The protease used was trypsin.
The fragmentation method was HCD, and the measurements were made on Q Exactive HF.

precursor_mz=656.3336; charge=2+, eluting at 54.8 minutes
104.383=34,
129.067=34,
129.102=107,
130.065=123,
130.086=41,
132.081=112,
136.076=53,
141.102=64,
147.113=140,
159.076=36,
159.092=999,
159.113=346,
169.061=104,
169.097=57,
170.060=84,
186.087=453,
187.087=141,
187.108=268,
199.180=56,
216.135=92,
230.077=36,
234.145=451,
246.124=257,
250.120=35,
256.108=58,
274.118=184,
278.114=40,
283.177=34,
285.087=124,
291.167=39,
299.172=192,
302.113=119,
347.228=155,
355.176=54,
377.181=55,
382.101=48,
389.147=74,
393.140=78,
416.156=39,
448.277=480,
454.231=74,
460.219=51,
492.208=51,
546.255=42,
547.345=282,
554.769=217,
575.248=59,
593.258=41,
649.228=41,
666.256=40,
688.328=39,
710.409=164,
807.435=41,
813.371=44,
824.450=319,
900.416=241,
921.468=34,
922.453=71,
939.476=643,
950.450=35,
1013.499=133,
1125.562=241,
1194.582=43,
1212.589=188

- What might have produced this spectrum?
  VSWDNYVTISK, near certain

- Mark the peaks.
  147.113,y1
234.145,y2
347.228,y3
448.277,y4
547.345,y5
710.409,y6
824.450,y7
939.476,y8
1125.562,y9
1212.589,y10
187.108,b2
129.102,y1-H2O
130.086,y1-NH3
216.135,y2-H2O
921.468,y8-H2O
922.453,y8-NH3
554.769,y9-NH3^2
1194.582,y10-H2O
169.097,b2-H2O
355.176,b3-H2O
159.113,a2
230.077,int DN
246.124,int SW-CO
250.120,int NY-CO
256.108,int SW-H2O
274.118,int SW
278.114,int NY
302.113,int WD
377.181,int NYV
389.147,int SWD
393.140,int DNY
416.156,int WDN
492.208,int DNYV
136.076,immonium Y
159.092,immonium W

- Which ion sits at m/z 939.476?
  That peak, m/z 939.476, is y8: the last 8 residues (DNYVTISK), charge 1+.

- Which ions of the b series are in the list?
  b2.